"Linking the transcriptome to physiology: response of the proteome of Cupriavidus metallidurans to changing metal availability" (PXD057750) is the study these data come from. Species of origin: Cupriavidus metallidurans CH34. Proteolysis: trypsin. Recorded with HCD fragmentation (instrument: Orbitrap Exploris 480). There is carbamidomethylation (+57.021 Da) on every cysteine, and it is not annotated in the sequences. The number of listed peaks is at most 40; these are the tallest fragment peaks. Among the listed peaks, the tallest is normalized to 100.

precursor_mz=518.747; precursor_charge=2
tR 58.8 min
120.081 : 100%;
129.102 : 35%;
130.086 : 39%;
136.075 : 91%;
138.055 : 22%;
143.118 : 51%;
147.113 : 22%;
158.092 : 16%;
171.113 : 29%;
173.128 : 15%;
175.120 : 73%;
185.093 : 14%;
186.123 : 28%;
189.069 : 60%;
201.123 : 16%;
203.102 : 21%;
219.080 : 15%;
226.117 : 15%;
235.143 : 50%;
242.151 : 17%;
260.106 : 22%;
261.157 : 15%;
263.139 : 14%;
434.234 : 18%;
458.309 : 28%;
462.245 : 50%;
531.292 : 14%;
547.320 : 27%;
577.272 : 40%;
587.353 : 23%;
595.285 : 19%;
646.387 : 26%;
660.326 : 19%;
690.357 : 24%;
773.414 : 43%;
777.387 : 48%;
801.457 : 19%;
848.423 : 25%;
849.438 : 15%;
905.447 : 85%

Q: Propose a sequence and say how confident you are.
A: MGASIDWTR
Est. probability: 99%

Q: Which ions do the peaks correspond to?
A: {"175.120": "y1", "462.245": "y3", "577.272": "y4", "690.357": "y5", "777.387": "y6", "848.423": "y7", "905.447": "y8", "189.069": "b2", "260.106": "b3", "158.092": "y1-17"}